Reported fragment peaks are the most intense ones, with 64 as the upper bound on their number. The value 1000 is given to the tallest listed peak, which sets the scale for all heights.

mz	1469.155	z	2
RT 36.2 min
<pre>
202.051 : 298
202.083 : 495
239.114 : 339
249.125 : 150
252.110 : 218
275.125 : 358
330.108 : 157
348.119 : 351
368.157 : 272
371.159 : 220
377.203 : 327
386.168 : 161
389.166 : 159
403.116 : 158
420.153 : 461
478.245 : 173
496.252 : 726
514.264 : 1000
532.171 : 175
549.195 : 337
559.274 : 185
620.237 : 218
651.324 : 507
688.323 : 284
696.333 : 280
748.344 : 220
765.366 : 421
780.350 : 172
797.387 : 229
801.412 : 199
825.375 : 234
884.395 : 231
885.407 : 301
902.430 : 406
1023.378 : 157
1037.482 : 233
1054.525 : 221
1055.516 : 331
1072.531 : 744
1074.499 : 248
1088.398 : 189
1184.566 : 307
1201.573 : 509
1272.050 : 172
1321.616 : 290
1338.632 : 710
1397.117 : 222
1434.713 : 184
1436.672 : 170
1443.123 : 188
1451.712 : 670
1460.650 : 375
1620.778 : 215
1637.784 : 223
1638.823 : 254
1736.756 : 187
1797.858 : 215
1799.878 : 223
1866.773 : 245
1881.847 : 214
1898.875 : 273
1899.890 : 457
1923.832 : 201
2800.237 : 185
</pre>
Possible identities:
1. SNW(diox)EAGNTFTC(cam)SVLHEGLHNHHTEK, 90%
Mods: dioxidation on W3 and carbamidomethylation on C11
Chemical formula: C124H181N39O43S
Matched intensity: 71%
Backbone bonds with an ion: 15 of 24
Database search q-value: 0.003
Measured neutral mass: 2936.295 Da
Ion assignments: y3 (377.203) | y4 (514.264) | y5 (651.324) | y6 (765.366) | y7 (902.430) | y9 (1072.531) | y10 (1201.573) | y11 (1338.632) | y12 (1451.712) | y15 (1797.858) | y16 (1898.875) | b2 (202.083) | b3 (420.153) | b4 (549.195) | b5 (620.237) | b15 (1736.756) | y4-H2O (496.252) | y6-NH3 (748.344) | y7-NH3 (885.407) | y9-H2O (1054.525) | y9-NH3 (1055.516) | y10-NH3 (1184.566) | y11-NH3 (1321.616) | y12-NH3 (1434.713) | y14-NH3 (1620.778) | y16-NH3 (1881.847) | b4-NH3 (532.171) | b22-H2O^2+ (1272.050) | prec-NH3^2+ (1460.650) | internal HT (239.114) | internal TF (249.125) | internal HN (252.110) | internal HH (275.125) | internal W(diox)E-H2O (330.108) | internal W(diox)E (348.119) | internal HTE (368.157) | internal HNH (389.166) | y16 M+1 (1899.890)

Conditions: The digest was prepared with trypsin. These are HCD spectra acquired on Q Exactive.